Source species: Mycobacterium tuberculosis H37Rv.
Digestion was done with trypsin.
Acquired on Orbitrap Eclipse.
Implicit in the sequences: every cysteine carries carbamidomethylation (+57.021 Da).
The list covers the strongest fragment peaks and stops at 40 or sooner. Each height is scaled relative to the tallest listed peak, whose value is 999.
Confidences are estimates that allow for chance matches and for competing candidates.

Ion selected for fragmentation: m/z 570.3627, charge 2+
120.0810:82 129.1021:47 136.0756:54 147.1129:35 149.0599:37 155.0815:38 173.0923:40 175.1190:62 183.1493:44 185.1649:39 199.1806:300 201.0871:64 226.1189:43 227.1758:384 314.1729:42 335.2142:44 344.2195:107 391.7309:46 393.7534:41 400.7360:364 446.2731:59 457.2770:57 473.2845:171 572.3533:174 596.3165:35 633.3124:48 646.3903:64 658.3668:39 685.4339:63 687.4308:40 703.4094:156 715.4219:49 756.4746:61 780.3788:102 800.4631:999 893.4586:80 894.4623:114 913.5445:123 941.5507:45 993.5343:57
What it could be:
#1 LLLPGSISIAR | confident, 99%
Mods: none | Calculated mass: 1138.7074 Da | Precursor mass error: +3.0 ppm | Intensity explained: 60% | From protein: NAD-capped RNA hydrolase NudC (nudC, P9WIX5) | Residues: 293-303 | Species: Mycobacterium tuberculosis | Precursor neutral mass: 1138.711 Da | Residues the ladder does not order: S6-I7, S8-A10
What each peak is: {"y8": 800.4631, "b2": 227.1758, "y8^2": 400.7360, "a2": 199.1806, "y7": 703.4094, "y9": 913.5445, "y6": 646.3903, "y1": 175.1190, "y4": 446.2731, "y9^2": 457.2770, "y8-H2O^2": 391.7309, "PG internal": 155.0815}
Likely co-fragmented peptide: RKPFSVVLFDEIEK [z=3] - y1 147.1129, y5 633.3124, b6 715.4219, y6 780.3788, y7 893.4586